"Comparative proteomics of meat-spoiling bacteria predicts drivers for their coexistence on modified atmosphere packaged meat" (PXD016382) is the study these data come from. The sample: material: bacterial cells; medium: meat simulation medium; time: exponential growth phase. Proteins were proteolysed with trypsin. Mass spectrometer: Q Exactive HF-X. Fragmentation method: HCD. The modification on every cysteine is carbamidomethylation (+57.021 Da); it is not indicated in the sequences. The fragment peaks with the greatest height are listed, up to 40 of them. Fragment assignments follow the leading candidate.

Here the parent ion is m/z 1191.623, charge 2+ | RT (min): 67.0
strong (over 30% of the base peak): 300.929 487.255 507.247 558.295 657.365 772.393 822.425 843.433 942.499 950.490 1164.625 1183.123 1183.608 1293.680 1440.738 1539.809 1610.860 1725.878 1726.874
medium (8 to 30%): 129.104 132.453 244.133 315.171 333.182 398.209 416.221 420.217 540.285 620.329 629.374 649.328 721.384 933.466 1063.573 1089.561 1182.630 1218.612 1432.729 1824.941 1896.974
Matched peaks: 657.37 = b(7)+ | 942.50 = b(10)+ | 1440.74 = y(13)+ | 507.25 = y(5)+ | 772.39 = b(8)+ | 1183.12 = p-NH3++ | 1726.87 = y(16)+ isotope | 558.30 = b(6)+ | 843.43 = b(9)+ | 1725.88 = y(16)+ | 950.49 = y(9)+ | 1164.63 = y(11)+ | 822.43 = y(8)+ | 1610.86 = y(15)+ | 1293.68 = y(12)+ | 1539.81 = y(14)+ | 487.26 = b(5)+ | 315.17 = b(3)+ | 620.33 = y(6)+ | 420.22 = y(4)+ | 721.38 = y(7)+ | 244.13 = b(2)+ | 1182.63 = p-H2O++ | 1089.56 = b(11)+ | 1824.94 = y(17)+ | 1063.57 = y(10)+ | 129.10 = y(1)-H2O+ | 1218.61 = b(12)+ | 333.18 = y(3)+ | 540.29 = b(6)-H2O+ | 629.37 = a(7)+ | 933.47 = y(9)-NH3+ | 398.21 = b(4)-H2O+ | 416.22 = b(4)+ | 1432.73 = b(14)+
Match: KDATAAVDAVFETIQTTLSSGEK - near certain, 99%
Modifications: none; Formula: C102H168N26O39; Explained intensity: 89%; Bonds covered: 19 of 22; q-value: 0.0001; Order not shown by the fragments: K1-D2, G21-K23